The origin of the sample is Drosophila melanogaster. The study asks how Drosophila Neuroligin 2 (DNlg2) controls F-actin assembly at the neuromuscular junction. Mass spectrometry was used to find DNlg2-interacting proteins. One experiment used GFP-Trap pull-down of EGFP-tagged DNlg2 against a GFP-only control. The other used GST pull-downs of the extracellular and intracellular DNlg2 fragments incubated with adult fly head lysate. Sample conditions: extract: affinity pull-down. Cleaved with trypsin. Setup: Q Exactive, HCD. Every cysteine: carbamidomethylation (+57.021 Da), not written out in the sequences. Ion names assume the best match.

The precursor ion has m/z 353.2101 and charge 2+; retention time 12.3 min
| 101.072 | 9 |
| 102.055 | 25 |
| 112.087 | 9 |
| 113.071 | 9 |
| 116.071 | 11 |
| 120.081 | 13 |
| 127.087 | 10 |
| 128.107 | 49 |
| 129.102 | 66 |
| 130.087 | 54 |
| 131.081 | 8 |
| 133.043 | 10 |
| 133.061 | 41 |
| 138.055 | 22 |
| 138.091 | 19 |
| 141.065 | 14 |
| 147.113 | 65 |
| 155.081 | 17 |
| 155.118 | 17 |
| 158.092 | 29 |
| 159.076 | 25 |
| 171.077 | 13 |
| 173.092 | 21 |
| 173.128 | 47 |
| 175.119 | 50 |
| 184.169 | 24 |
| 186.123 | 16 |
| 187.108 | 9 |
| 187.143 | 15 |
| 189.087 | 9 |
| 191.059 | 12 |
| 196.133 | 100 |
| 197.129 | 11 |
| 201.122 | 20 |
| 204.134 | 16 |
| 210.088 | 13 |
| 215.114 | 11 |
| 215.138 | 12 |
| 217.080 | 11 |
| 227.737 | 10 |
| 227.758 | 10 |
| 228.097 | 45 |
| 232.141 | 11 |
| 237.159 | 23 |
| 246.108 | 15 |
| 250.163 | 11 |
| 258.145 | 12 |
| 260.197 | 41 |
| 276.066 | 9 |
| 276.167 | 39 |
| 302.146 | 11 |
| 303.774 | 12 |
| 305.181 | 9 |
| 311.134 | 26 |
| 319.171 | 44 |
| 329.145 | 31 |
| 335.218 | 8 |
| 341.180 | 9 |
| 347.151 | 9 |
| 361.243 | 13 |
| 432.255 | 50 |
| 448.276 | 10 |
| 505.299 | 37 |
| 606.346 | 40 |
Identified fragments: 147.113 = y1; 260.197 = y2; 361.243 = y3; 448.276 = y4; 505.299 = y5; 606.346 = y6; 201.122 = b2; 258.145 = b3; 129.102 = y1-H2O; 130.087 = y1-NH3; 173.128 = a2; 228.097 = internal-TGS-H2O; 246.108 = internal-TGS
Interpretation: VTGSTLK
Match confidence: confident, 99%
Mods: none
Formula: C30H56N8O11
Calculated monoisotopic mass: 704.4069 Da
Intensity explained: 32%
Bond coverage: 6 of 6
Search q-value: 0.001
Neutral mass: 704.406 Da